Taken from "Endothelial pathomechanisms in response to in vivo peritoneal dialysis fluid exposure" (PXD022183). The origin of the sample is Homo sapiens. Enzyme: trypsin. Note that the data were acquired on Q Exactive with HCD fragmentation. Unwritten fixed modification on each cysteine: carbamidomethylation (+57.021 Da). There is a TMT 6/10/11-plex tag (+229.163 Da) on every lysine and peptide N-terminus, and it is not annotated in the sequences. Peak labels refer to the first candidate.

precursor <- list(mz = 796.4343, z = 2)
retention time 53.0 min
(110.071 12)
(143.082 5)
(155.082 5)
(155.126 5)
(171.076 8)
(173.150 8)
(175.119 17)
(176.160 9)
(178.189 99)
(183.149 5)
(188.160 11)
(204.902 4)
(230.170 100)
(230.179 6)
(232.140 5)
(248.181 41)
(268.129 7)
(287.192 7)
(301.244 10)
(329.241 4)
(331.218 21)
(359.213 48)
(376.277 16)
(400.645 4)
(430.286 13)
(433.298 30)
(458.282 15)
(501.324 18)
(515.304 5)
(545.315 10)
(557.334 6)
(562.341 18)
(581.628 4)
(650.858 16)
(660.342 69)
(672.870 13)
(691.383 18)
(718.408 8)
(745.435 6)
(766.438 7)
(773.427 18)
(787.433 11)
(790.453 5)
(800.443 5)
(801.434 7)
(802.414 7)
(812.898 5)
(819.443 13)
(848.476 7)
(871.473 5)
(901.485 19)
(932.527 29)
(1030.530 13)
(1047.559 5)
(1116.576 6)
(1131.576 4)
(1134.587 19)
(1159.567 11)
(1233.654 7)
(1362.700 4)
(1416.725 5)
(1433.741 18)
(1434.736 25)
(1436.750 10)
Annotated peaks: 230.170 = cleaved tag, 660.342 = b4, 359.213 = b1, 433.298 = y2, 932.527 = y6, 331.218 = a1, 901.485 = b6, 1134.587 = y8, 691.383 = y4, 562.341 = y3, 773.427 = b5, 376.277 = y1, 458.282 = b2, 430.286 = a2, 819.443 = y5, 1030.530 = b7, 787.433 = p-H2O^2, 1159.567 = b8, 545.315 = b3, 801.434 = y5-H2O, 1233.654 = y9, 802.414 = y5-NH3, 745.435 = a5, 1116.576 = y8-H2O, 1047.559 = y7, 1131.576 = a8
Best hit: EVSDLQEEGK (very strong)
PTMs: only the fixed ones
Monoisotopic mass: 1590.8507 Da
Share of listed intensity explained: 55%
Bonds covered: 9 of 9
Species: Homo sapiens
Order not fixed by the main ion series: none